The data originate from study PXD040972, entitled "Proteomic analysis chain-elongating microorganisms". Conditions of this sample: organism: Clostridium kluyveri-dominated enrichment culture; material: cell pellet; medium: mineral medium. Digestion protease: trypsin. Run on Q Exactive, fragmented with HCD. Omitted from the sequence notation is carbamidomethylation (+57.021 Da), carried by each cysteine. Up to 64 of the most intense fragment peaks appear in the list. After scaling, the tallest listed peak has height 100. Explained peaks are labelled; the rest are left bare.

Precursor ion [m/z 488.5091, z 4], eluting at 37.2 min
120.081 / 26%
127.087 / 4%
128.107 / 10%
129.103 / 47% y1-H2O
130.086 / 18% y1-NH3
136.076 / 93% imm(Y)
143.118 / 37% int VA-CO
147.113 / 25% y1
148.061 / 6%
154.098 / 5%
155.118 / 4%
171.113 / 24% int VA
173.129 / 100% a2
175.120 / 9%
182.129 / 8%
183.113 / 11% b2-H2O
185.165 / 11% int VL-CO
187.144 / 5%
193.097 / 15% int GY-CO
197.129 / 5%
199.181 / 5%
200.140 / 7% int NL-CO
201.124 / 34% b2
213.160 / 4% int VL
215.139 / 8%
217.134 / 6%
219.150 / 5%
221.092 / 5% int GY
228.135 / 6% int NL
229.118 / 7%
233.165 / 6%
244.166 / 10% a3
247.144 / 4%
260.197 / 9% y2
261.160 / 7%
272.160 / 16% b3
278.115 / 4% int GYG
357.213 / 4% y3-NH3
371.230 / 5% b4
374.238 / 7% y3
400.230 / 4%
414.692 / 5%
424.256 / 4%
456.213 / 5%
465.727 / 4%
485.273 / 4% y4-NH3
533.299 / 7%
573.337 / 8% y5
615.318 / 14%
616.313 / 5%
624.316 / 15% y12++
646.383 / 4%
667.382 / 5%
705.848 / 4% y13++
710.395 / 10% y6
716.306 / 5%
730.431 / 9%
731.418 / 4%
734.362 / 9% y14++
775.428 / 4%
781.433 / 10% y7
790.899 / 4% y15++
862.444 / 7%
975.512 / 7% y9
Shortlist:
* TVAVLGYGSQGHAHAQNLK: 99%
Error: +0.1 ppm
Share of listed intensity explained: 72%
Cleavages seen: 13 of 18
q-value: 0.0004
Precursor neutral mass: 1950.007 Da